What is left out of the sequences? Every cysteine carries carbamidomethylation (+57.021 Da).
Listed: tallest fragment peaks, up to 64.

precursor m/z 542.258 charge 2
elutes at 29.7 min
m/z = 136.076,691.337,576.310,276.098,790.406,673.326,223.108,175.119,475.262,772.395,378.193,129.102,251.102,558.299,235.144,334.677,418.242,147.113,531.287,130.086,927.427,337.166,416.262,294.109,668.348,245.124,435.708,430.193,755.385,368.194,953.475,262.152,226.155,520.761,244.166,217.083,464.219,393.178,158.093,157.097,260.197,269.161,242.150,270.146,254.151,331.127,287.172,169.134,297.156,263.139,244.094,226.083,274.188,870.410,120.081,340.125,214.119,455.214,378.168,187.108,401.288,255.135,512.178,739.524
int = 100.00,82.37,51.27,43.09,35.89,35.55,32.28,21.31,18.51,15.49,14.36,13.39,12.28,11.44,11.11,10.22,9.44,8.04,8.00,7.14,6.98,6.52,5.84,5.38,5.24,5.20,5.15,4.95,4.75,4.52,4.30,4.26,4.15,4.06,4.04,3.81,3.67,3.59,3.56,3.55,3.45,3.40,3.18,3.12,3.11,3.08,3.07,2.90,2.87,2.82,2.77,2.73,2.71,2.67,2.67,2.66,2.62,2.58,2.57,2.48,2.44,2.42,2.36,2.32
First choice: [Carbamyl]-SYVDTGGVSR
Estimated probability: 99%
Mods: carbamylation on the N-terminus; Calculated mass: 1082.4993 Da; Matched intensity: 72%; Backbone bonds with an ion: 8 of 9; Measured neutral mass: 1082.501 Da; Residues the ladder does not order: G7-V8
Peak annotations: 129.102 GV-CO internal; 136.076 immonium Y; 157.097 GV internal; 158.093 y1-NH3+; 175.119 y1+; 187.108 VS internal; 214.119 GGV internal; 217.083 DT internal; 235.144 YV-CO internal; 245.124 y2-NH3+; 262.152 y2+; 263.139 YV internal; 276.098 b2-H2O+; 294.109 b2+; 331.127 DTGG internal; 337.166 y7-H2O++; 378.168 YVD internal; 393.178 b3+; 418.242 y4+; 475.262 y5+; 558.299 y6-H2O+; 576.310 y6+; 673.326 y7-H2O+; 691.337 y7+; 772.395 y8-H2O+; 790.406 y8+; 953.475 y9+

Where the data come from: The sample under study is from Homo sapiens. Experimental condition: clinical group: histologically normal; time: adult; material: CD4+ T cells; extract: basic reversed-phase peptide fractionation; method: basic reversed-phase fractionation, LTQ Orbitrap Elite; fraction: 10. Proteins were cut into peptides with trypsin. The experiment used HCD for fragmentation.